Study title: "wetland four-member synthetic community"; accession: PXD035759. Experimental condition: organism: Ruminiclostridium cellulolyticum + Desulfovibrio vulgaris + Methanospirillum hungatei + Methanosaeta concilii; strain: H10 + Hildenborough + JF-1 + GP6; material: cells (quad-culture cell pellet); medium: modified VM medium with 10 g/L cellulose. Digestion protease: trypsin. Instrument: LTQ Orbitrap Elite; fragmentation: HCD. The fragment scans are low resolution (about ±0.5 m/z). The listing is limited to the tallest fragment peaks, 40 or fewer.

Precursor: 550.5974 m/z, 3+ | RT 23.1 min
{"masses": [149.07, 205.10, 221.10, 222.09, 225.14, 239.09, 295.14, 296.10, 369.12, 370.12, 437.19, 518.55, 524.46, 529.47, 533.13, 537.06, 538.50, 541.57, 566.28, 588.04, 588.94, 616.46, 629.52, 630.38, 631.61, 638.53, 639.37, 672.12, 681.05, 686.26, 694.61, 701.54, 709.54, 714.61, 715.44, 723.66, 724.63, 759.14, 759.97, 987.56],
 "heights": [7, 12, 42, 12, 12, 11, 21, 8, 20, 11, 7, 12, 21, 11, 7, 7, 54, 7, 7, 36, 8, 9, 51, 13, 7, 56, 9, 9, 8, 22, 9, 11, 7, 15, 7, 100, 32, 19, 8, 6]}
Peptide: AIDHEVEGSHVTIGAD - secure
Modifications: none; Calculated mass: 1648.7693 Da; Mass error: +0.7 ppm; Protein match: Ribonuclease Y (rny, B8I762); Position in protein: 375-390; Measured neutral mass: 1648.770 Da; Cleavage: one end was not made by the enzyme
Fragment matches: 205.10 = y_2+ | 437.19 = b_4+ | 529.47 = b_10-H2O++ | 538.50 = b_10++ | 566.28 = b_5+ | 588.04 = b_11++ | 629.52 = b_12-H2O++ | 638.53 = b_12++ | 714.61 = b_14-H2O++ | 723.66 = b_14++ | 759.14 = b_15++